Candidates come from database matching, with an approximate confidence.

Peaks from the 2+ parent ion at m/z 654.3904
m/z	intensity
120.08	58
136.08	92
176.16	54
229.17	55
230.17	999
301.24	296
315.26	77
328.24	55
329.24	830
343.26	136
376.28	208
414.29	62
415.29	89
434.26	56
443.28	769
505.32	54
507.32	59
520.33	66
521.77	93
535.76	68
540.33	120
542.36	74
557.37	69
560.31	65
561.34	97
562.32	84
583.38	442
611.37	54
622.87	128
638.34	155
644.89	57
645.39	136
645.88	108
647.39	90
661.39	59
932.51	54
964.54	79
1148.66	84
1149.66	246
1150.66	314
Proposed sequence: (tmt)-GFQVAAEK(tmt) [90%]
PTMs: a TMT 6/10/11-plex tag on the N-terminus and a TMT 6/10/11-plex tag on K8; Molecular formula: C54[13C]8H100N12[15N]2O16; Intensity explained: 28%; Taxon: Rattus norvegicus; Neutral mass: 1306.766 Da; Residues the ladder does not order: G1-F2
Annotated peaks:
376.28,y1+
505.32,y2+
647.39,y4+
434.26,b2+
562.32,b3+
661.39,b4+
932.51,b7+
645.39,parent-H2O++
645.88,parent-NH3++
120.08,imm(F)
230.17,cleaved tag

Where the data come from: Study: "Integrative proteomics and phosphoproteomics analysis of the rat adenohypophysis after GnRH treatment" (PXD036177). The sample analysed here came from Rattus norvegicus. The sample: material: adenohypophysis; multiplexed conditions: negative control and GnRH (gonadorelin) treated. Proteins were proteolysed with trypsin. Fragmentation was carried out by HCD, with Q Exactive HF as the instrument.